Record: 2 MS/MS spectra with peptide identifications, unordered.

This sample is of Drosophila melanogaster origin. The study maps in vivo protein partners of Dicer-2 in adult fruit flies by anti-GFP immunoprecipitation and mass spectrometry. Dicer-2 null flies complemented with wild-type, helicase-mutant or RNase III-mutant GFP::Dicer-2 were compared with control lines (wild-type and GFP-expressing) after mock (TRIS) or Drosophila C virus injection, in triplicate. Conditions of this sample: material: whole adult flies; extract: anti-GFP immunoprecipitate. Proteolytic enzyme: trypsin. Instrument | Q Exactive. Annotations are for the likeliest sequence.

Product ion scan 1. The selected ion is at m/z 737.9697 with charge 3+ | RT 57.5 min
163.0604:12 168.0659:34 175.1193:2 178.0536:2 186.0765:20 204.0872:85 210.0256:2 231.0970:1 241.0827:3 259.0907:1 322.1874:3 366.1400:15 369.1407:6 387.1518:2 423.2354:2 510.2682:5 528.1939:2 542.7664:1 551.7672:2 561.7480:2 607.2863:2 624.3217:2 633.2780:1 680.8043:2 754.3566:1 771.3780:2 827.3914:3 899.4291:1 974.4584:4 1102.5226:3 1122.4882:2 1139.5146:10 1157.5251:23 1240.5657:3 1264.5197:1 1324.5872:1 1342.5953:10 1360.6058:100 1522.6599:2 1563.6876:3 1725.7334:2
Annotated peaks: y1 +R = 175.1193, y2 +F = 322.1874, y3 +T = 423.2354, y4 +S = 510.2682, y6 +FN = 771.3780, y7 +Q = 899.4291, b2 +EE = 259.0907, b3 +Q = 387.1518, y5-NH3 = 607.2863, y6-NH3 = 754.3566, b2-H2O = 241.0827, b3-H2O = 369.1407, a2 = 231.0970, HexNAc-2H2O oxonium = 168.0659, HexNAc-H2O oxonium = 186.0765, HexNAc oxonium = 204.0872, HexHexNAc oxonium = 366.1400, Hex2HexNAc oxonium = 528.1939, Y1 2+ = 680.8043, Y0 = 1157.5251, Y1 = 1360.6058, Y2 = 1563.6876, Y3 = 1725.7334
Peptide matches: {"EEQFN[Glycan:HexNAc2Hex4]STFR": 0.90}
Bonds covered: 6 of 8
Observed mass: 2210.887 Da

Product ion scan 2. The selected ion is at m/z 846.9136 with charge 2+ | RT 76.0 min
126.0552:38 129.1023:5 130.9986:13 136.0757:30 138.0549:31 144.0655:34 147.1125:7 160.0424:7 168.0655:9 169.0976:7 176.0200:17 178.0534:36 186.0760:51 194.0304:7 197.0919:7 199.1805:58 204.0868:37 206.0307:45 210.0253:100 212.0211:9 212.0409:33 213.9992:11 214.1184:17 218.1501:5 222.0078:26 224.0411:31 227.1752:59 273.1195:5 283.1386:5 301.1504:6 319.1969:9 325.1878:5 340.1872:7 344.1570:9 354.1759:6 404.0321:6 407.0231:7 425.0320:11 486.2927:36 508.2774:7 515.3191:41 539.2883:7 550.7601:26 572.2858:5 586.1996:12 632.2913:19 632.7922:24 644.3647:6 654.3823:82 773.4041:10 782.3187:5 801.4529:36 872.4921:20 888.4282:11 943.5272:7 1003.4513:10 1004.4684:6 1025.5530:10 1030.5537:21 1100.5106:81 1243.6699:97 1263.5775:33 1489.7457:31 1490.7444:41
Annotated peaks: y1 +K = 147.1125, y2 +A = 218.1501, y3 +T = 319.1969, y5 +PV = 515.3191, y6 +E = 644.3647, y7 +E = 773.4041, y8 +D = 888.4282, y9 +D = 1003.4513, y10 +P = 1100.5106, y10 2+ = 550.7601, y11 +Y = 1263.5775, y11 2+ = 632.2913, b2 +II = 227.1752, y1-H2O = 129.1023, a2 = 199.1805, HexNAc fragment oxonium = 138.0549, HexNAc fragment oxonium = 144.0655, HexNAc-2H2O oxonium = 168.0655, HexNAc-H2O oxonium = 186.0760, HexNAc oxonium = 204.0868, Y0 = 1489.7457, int. PDDEE = 586.1996, immonium Y = 136.0757, y11 2+ M+1 = 632.7922, Y0 M+1 = 1490.7444
Peptide matches: {"IIYPDDEEPVT[Glycan:O-HexNAc1]AK": 0.90}
Bonds covered: 10 of 12
Observed mass: 1691.813 Da